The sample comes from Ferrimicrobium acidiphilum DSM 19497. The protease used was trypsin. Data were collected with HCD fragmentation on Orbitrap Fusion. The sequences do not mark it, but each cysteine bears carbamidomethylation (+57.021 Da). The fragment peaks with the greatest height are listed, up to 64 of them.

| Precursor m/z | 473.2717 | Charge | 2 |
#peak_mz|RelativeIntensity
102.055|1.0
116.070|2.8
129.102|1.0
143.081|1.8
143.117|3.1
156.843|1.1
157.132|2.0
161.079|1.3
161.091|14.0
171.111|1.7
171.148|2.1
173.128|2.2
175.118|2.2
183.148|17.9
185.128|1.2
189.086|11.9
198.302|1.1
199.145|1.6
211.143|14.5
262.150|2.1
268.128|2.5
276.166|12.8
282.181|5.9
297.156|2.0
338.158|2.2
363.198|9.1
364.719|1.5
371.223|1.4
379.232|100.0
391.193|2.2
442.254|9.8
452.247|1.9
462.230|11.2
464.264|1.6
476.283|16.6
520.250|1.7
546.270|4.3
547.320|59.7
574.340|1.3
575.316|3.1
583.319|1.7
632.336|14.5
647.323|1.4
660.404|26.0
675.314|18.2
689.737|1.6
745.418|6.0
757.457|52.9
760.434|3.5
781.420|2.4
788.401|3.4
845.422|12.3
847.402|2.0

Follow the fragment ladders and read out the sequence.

Precursor neutral mass is 944.529 Da (m/z 473.2717, charge state 2+).

The y series goes from the C-terminus, and its starting value is water plus a proton (19.018):
y1 175.118: +156.100 = R
y2 262.150: +87.032 = S
y3 363.198: +101.048 = T
y4 476.283: +113.085 = L/I
y5 547.320: +71.037 = A
y6 660.404: +113.084 = L/I
y7 757.457: +97.053 = P
Taking the last y ion from MH+ leaves 188.08 = a gap that fits G + M, or S + T (order open)

That gives (188.08 Da)PLALTSR; these steps do not settle the rest. I and L are not distinguished.

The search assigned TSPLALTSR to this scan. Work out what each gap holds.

TS accounts for the 188.08 gap (calc. 188.080).
Total: 944.529 Da calculated, 944.529 Da from the precursor.

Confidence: near certain, 99%
Fragment assignments:
175.118 → y1
262.150 → y2
363.198 → y3
476.283 → y4
547.320 → y5
660.404 → y6
757.457 → y7
379.232 → y7^2
189.086 → b2
268.128 → b3-18
452.247 → b5-18
161.091 → a2
464.264 → precursor-18^2
157.132 → internal LA-28
183.148 → internal PL-28
185.128 → internal LA
211.143 → internal PL
282.181 → internal PLA
Another precursor seems to contribute: RIM(+15.99)EEIGIADTR, charge 3, m/z 473.91; its peaks: y2 276.166, y3 391.193, y4 462.230, b4 546.270, y5 575.316, y6 632.336, b5 675.314, y7 745.418, b6 788.401, b7 845.422